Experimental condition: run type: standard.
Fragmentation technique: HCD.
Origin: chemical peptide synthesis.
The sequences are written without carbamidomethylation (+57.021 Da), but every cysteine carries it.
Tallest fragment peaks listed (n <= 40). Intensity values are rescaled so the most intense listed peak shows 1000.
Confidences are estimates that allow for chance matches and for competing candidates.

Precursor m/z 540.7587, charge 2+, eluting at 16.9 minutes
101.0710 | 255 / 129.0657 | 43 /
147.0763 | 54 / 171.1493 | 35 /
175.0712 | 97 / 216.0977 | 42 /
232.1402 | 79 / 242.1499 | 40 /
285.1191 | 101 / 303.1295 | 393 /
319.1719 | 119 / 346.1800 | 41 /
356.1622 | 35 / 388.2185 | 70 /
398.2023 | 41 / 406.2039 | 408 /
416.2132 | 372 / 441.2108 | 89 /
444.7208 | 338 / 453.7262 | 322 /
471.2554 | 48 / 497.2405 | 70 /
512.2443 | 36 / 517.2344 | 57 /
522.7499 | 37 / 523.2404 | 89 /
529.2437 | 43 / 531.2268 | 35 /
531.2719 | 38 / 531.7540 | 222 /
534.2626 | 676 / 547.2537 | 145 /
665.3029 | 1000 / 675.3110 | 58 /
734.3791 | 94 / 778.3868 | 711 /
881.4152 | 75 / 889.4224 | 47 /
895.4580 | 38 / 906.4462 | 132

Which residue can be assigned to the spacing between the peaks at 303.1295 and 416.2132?
Observed difference: 113.0837. Matching residue: leucine or isoleucine (L/I). Residue mass: 113.0841.

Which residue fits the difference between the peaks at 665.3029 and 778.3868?
Difference 113.0839, in line with leucine or isoleucine (L/I) (residue mass 113.0841).

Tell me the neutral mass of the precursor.
1079.503 Da, obtained as 2 × (m/z − 1.00728).

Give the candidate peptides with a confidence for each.
SSQLMQSSGR, 0.99

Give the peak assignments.
| m/z | ion |
|---|---|
| 101.0710 | imm Q |
| 147.0763 | a2 |
| 175.0712 | b2 |
| 216.0977 | internal SQ |
| 232.1402 | y2 |
| 242.1499 | internal QL |
| 285.1191 | b3-H2O |
| 303.1295 | b3 |
| 319.1719 | y3 |
| 388.2185 | a4 |
| 398.2023 | b4-H2O |
| 406.2039 | y4 |
| 416.2132 | b4 |
| 444.7208 | y8-H2O++ |
| 453.7262 | y8++ |
| 497.2405 | y9++ |
| 517.2344 | y5-NH3 |
| 529.2437 | b5-H2O |
| 531.7540 | precursor-H2O++ |
| 534.2626 | y5 |
| 547.2537 | b5 |
| 665.3029 | y6 |
| 675.3110 | b6 |
| 778.3868 | y7 |
| 889.4224 | y8-NH3 |
| 906.4462 | y8 |

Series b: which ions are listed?
b2, b3, b4, b5 and b6.